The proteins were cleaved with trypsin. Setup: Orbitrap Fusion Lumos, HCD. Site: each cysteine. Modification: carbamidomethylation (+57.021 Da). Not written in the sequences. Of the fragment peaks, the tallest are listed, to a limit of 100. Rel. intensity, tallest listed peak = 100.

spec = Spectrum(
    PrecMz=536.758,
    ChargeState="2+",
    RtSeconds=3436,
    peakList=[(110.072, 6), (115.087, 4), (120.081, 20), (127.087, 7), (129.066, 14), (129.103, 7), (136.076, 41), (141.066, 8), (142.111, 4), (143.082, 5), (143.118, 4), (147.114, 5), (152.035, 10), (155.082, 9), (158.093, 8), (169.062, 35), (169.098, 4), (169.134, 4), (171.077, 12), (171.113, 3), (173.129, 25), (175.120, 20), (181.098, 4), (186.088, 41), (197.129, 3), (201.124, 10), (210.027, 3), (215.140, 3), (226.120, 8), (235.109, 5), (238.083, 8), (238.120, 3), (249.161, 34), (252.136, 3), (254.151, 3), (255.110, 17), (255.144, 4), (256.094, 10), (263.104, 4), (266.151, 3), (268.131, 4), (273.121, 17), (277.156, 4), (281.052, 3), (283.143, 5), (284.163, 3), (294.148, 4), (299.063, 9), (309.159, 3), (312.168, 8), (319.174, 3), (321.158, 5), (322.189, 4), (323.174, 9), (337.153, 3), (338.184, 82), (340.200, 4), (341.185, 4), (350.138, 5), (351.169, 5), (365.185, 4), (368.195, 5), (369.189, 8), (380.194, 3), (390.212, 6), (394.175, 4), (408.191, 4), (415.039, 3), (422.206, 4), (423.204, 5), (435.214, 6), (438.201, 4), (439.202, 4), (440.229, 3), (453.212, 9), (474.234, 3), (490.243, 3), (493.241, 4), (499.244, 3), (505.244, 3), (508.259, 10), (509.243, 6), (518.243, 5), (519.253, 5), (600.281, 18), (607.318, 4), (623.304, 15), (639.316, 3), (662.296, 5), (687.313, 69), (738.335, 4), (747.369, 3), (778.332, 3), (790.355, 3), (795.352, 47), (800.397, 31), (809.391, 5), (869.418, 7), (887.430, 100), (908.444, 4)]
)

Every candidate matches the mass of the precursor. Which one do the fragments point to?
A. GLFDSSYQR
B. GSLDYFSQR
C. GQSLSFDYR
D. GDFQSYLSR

Select C (GQSLSFDYR).

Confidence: almost certain, 99%
Marked peaks: y1 = 175.120, y2 = 338.184, y3 = 453.212, y4 = 600.281, y5 = 687.313, y6 = 800.397, y7 = 887.430, b2 = 186.088, b3 = 273.121, y2-NH3 = 321.158, y7-H2O = 869.418, y7-H2O++ = 435.214, y8-H2O++ = 499.244, b2-NH3 = 169.062, b3-H2O = 255.110, b3-NH3 = 256.094, b4-H2O = 368.195, a2 = 158.093, int SL-CO = 173.129, int SL = 201.124, int SF = 235.109, int FD = 263.104, int SFD = 350.138, Imm-F = 120.081, Imm-Y = 136.076